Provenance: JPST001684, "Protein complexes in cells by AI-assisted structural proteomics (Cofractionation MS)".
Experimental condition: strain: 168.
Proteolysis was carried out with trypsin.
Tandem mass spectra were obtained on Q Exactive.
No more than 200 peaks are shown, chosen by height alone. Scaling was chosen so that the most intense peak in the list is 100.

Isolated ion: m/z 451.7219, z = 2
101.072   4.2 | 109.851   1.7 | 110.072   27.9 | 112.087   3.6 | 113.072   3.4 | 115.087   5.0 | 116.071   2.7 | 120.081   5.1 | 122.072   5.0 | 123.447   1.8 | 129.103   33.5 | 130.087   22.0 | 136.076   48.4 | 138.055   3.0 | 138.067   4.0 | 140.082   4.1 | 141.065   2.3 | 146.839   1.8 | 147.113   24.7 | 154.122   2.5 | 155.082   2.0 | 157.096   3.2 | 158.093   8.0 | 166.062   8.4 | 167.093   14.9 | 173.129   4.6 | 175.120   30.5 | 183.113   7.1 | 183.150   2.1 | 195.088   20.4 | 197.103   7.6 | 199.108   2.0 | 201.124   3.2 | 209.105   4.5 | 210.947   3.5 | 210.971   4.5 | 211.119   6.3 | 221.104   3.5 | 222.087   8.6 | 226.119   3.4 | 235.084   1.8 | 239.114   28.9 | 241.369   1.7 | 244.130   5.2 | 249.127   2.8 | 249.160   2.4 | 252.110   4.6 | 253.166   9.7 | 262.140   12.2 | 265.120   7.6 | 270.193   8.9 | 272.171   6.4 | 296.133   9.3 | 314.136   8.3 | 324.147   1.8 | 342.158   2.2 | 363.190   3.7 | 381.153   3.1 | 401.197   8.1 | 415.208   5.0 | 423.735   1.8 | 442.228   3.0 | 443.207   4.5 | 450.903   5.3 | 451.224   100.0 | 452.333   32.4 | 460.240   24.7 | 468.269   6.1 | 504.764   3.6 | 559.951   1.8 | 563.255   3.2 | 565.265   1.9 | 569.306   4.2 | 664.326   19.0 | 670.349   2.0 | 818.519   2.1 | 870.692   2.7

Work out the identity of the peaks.
147.113: y(1) +K, 262.140: y(2) +D, 363.190: y(3) +T, 460.240: y(4) +P, 664.326: y(6) +GF, 401.197: y(7)²⁺ +H, 239.114: b(2) +TH, 296.133: b(3) +G, 443.207: b(4) +F, 129.103: y(1)-H2O, 130.087: y(1)-NH3, 244.130: y(2)-H2O, 442.228: y(4)-H2O, 221.104: b(2)-H2O, 211.119: a(2), 415.208: a(4), 314.136: internal-PTD, 342.158: internal-HGF, 110.072: immonium H, 120.081: immonium F

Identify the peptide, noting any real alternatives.
THGFPTDK (prob. 0.99)